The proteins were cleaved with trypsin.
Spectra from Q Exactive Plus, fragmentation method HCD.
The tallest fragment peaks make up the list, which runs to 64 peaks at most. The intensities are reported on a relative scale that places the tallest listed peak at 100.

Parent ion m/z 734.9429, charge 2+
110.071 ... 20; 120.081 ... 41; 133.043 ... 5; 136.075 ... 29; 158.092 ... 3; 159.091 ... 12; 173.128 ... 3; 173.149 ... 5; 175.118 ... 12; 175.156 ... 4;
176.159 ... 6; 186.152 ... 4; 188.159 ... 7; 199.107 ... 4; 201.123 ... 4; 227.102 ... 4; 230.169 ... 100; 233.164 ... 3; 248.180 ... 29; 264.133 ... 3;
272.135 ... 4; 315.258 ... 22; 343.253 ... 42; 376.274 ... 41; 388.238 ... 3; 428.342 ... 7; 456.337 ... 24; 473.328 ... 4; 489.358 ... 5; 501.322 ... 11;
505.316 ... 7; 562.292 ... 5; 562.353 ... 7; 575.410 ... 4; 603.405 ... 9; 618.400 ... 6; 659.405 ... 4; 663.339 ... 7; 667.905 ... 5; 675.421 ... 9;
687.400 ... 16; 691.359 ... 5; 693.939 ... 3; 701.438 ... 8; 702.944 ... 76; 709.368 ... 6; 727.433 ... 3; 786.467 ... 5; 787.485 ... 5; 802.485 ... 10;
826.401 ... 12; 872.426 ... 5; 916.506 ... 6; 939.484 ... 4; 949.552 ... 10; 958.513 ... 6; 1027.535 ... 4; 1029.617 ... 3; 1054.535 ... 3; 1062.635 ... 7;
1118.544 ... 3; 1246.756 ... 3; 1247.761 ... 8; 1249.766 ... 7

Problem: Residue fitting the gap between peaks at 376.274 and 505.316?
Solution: Measured gap 129.042 versus residue mass 129.043: a match to glutamate (E).

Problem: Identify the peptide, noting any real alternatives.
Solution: (+229.16)-LLFTM(+15.99)LEK(+229.16)
Match confidence: secure

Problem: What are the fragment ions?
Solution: 376.274 = y1, 505.316 = y2, 618.400 = y3, 343.253 = b1, 456.337 = b2, 603.405 = b3, 701.438 = y4-CH4SO, 802.485 = y5-CH4SO, 949.552 = y6-CH4SO, 1062.635 = y7-CH4SO, 787.485 = b5-CH4SO, 1029.617 = b7-CH4SO, 315.258 = a1, 428.342 = a2, 575.410 = a3, 702.944 = parent-CH4SO++, 120.081 = imm. F, 230.169 = cleaved tag

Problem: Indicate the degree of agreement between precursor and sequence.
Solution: Compared with the calculated m/z (734.9461), the error amounts to -4.4 ppm.

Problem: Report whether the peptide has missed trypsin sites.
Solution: The peptide contains none.